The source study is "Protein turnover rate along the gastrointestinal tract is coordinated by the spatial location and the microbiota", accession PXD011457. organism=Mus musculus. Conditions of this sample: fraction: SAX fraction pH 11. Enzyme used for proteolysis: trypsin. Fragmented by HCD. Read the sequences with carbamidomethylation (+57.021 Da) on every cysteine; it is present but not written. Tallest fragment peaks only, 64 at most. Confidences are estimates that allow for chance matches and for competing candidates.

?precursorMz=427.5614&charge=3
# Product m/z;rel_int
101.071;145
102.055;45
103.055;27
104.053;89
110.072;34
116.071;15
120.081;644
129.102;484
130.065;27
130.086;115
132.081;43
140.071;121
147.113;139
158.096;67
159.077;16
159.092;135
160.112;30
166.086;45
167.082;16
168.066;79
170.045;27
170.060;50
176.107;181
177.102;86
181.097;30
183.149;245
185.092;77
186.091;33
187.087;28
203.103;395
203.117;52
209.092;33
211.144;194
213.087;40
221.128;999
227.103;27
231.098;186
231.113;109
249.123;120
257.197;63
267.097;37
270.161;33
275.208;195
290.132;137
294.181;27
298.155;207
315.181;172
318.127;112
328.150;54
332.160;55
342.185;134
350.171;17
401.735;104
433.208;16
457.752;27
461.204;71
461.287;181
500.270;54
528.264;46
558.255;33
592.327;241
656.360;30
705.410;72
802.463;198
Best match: TFTEPIMWKK
Posterior probability: 0.99
Chemical formula: C61H93N13O15S
Intensity explained: 78%
Bond coverage: 8 of 9
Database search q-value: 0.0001
Protein match: NLR family CARD domain-containing protein 4 (Nlrc4, Q3UP24)
Organism: Mus musculus
Order taken from the database: T1-F2
Labelled peaks:
a2	221.13
immonium F	120.08
y1-H2O	129.10
internal-TE-CO	203.10
internal-PI-CO	183.15
y4	592.33
y6	802.46
y2	275.21
internal-PI	211.14
internal-TE	231.10
y3	461.29
internal-WK	315.18
y1	147.11
internal-MW-CO	290.13
immonium W	159.09
internal-PIM	342.19
b2	249.12
y1-NH3	130.09
internal-MW	318.13
b2-H2O	231.11
y6 2+	401.74
immonium M	104.05
y5	705.41
b4-H2O	461.20
y2-H2O	257.20
b3-H2O	332.16
internal-TEP	328.15
internal-PIMW	528.26
immonium E	102.06
internal-TE-H2O	213.09
internal-EP-H2O	209.09
b5-H2O	558.26
internal-PIMWK	656.36
internal-EP	227.10
b3	350.17